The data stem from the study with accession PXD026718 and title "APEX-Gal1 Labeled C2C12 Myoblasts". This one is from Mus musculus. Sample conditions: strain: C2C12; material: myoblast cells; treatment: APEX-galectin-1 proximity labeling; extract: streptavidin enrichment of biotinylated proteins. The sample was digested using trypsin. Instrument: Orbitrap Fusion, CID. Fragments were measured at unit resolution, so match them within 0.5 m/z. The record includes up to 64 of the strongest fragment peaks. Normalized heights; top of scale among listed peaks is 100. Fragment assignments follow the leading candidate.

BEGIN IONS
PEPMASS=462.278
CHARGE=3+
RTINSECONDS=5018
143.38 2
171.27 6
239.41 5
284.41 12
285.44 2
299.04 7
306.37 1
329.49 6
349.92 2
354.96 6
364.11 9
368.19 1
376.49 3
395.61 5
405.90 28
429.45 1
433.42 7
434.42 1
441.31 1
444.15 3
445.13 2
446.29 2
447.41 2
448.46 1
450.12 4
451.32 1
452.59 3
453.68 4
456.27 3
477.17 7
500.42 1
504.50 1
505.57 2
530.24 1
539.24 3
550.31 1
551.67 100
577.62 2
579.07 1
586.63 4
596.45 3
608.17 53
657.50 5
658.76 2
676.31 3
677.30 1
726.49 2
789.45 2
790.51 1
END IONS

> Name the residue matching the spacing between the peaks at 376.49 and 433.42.
The spacing of 56.93 matches glycine (G), whose residue mass is 57.02.

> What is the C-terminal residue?
K = lysine.

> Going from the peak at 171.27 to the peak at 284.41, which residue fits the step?
The gap amounts to 113.14; the matching residue is leucine or isoleucine (L/I) at residue mass 113.08.

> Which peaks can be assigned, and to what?
376.49 (y1 +K[TMT6plex]), 433.42 (y2 +G), 596.45 (y3 +Y), 551.67 (y8 2+), 608.17 (y9 2+ +I), 405.90 (y9 3+), 657.50 (y10 2+ +V), 171.27 (b2 +AV), 284.41 (b3 +I), 789.45 (b8), 395.61 (b8 2+), 434.42 (y2 iso1), 790.51 (b8 iso1)

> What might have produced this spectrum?
AVIPSHLAYGK[TMT6plex] (probable, 85%)